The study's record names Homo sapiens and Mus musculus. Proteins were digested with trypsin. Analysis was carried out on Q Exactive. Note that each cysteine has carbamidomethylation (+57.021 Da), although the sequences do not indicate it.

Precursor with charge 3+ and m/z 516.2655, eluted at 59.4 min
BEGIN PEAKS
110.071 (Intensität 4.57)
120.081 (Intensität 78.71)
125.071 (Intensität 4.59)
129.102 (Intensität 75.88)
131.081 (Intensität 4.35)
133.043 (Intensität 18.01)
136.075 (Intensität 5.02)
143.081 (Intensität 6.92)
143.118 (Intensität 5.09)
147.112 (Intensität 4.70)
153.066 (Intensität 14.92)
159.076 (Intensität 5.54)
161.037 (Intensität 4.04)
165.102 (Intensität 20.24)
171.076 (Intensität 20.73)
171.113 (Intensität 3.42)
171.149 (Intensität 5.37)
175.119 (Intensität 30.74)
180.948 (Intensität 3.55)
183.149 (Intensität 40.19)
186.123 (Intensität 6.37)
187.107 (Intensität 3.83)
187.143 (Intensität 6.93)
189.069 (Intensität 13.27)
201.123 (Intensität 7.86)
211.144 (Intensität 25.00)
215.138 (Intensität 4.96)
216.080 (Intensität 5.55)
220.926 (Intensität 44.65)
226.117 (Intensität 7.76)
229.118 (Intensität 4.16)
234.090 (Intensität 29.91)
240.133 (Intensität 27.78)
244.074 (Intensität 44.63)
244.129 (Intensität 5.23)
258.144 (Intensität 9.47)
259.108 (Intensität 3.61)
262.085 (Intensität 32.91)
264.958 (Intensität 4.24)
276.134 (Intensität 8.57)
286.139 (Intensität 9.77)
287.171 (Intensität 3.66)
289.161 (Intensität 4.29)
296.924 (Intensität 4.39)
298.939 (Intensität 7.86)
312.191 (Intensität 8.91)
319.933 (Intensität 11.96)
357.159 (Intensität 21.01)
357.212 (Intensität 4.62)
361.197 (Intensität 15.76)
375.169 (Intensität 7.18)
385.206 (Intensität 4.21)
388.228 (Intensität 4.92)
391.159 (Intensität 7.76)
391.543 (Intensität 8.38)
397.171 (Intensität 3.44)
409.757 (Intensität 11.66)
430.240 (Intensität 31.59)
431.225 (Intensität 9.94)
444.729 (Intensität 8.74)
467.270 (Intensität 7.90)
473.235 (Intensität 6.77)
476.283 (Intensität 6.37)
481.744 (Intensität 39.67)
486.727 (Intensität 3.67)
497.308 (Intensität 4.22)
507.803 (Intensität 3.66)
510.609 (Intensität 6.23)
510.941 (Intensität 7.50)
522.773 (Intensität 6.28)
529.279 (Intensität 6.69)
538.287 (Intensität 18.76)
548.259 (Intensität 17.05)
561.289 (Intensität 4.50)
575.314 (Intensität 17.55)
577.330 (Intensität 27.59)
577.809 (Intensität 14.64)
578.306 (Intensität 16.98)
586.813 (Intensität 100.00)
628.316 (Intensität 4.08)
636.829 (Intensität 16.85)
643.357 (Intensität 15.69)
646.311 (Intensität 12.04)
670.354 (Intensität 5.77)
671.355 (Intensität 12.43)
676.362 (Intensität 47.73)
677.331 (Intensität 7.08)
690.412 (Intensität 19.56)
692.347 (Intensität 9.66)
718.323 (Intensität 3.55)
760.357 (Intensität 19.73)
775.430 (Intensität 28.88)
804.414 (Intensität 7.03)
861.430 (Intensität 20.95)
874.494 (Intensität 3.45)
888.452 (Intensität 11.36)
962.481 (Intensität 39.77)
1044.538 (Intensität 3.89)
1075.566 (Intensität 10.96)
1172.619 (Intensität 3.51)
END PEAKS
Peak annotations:
- a1, 133.043
- y1, 175.119
- a2, 234.090
- b2-H2O, 244.074
- b2, 262.085
- internal TGK, 287.171
- y2, 289.161
- internal TLP, 312.191
- b3-H2O, 357.159
- b3, 375.169
- y3, 388.228
- y10^3, 391.543
- y7^2, 431.225
- y8-NH3^2, 473.235
- y8^2, 481.744
- internal PLTGK, 497.308
- y9-H2O^2, 529.279
- y9^2, 538.287
- y4, 548.259
- y10-H2O^2, 577.809
- y10-H2O^2 M+1, 578.306
- y10^2, 586.813
- y11^2, 643.357
- y6, 804.414
- y7, 861.430
- y8, 962.481
- y9, 1075.566
- y10, 1172.619
Candidate sequences:
1. CTLPLTGKQCVNR - 99%
Molecular formula: C63H111N21O20S2 | Calculated mass: 1545.7756 Da | Error: -0.6 ppm | Bond coverage: 10 of 12 | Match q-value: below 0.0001 | Order taken from the database: C1-T2, K8-Q9